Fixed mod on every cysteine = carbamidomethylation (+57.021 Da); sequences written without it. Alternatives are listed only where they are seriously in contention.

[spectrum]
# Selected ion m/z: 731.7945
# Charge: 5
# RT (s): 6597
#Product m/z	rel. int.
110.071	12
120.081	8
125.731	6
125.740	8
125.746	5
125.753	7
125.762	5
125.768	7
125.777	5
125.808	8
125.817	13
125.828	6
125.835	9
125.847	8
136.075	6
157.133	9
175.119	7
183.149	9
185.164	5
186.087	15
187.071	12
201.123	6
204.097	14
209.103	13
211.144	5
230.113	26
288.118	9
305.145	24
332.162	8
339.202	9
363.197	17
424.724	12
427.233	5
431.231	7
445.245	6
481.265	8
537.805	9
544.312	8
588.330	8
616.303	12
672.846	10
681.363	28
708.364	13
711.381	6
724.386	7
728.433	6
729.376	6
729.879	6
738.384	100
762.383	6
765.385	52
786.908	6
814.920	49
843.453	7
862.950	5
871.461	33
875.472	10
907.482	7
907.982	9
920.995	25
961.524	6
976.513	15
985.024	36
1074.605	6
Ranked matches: {"HAFEIIHLLTGENPLQVLVNAIINSGPREDSTR isolated at M+1": "strong"}
Protein match: Small ribosomal subunit protein uS7 (RPS5, P46782)
Observed mass: 3653.936 Da (M+1 peak)
Residues whose order the peaks leave open: H1-A2, F3-I6, G11-E12, I23-D30, S31-T32
Explained peaks: 110.07 = H immonium | 120.08 = F immonium | 175.12 = y1+ | 183.15 = internal-PL-CO | 186.09 = internal-NA | 187.07 = internal-GE | 209.10 = b2+ | 211.14 = internal-PL | 288.12 = internal-TGE | 339.20 = internal-PLQ | 363.20 = y3+ | 424.72 = b7++ | 481.27 = b8++ | 537.81 = b9++ | 588.33 = b10++ | 616.30 = y11++ | 672.85 = y12++ | 681.36 = b12++ | 708.36 = y13++ | 711.38 = b6+ | 729.38 = b13-H2O++ | 729.88 = b13-H2O++ 13C | 738.38 = b13++ | 765.39 = y14++ | 786.91 = b14++ | 814.92 = y15++ | 843.45 = b15++ | 862.95 = y16-NH3++ | 871.46 = y16++ | 907.48 = b16++ | 907.98 = b16++ 13C | 921.00 = y17++ | 961.52 = b8+ | 976.51 = y18-NH3++ | 985.02 = y18++ | 1074.61 = b9+

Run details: The origin of the sample is Homo sapiens. The sample: material: Burkitt lymphoma cells; extract: whole proteome; method: Q Exactive LC-MS/MS. Digestion enzyme: trypsin. Ions fragmented via HCD.